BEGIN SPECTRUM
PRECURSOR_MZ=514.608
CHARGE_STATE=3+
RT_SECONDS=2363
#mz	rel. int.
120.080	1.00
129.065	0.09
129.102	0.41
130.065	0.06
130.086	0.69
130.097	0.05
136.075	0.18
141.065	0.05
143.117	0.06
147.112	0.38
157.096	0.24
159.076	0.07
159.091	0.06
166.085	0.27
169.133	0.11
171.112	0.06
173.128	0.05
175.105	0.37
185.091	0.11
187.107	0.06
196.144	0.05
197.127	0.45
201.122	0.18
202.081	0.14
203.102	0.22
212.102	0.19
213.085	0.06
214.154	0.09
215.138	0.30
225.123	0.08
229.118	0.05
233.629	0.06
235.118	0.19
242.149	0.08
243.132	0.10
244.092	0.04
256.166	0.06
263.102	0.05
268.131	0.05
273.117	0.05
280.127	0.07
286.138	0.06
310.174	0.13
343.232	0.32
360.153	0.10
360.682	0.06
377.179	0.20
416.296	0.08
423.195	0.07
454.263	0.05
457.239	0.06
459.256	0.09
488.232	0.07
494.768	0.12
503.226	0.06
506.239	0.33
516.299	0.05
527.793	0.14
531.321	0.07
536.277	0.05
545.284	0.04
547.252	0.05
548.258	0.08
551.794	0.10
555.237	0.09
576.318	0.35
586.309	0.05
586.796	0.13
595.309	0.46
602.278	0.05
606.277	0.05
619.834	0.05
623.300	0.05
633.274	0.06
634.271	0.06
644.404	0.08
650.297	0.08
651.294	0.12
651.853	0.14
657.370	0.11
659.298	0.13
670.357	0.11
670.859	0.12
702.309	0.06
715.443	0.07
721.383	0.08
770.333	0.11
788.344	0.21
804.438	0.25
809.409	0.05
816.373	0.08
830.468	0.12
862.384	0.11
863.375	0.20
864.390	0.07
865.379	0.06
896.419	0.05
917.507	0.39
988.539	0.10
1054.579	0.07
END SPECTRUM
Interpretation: TTTSPHIFWQPVK 99%
PTMs: none
Formula: C73H108N18O19
Calculated mass: 1540.8038 Da
Intensity explained: 37%
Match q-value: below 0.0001
Residues whose order the peaks leave open: H6-I7, W9-Q10, P11-V12
Matched peaks: imm F = 120.08, y1-18 = 129.10, y1-17 = 130.09, y1 = 147.11, imm W = 159.09, a2 = 175.11, b2-18 = 185.09, b2 = 203.10, b3-18 = 286.14, y3 = 343.23, b7-18^2 = 360.68, internal-TSPH = 423.20, y4-17 = 454.26, b5 = 488.23, y8^2 = 527.79, y9^2 = 576.32, y10^2 = 619.83, y5 = 657.37, y11^2 = 670.36, y11^2 iso1 = 670.86, y6 = 804.44, internal-PHIFWQ = 809.41, y8 = 1054.58

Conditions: The sample originates from Caenorhabditis elegans. Conditions of this sample: material: embryos; treatment: heat stress (26 °C); extract: GFP-Trap immunoprecipitation. The proteins had been digested by trypsin. Acquisition details: instrument Orbitrap Exploris 480, fragmentation HCD.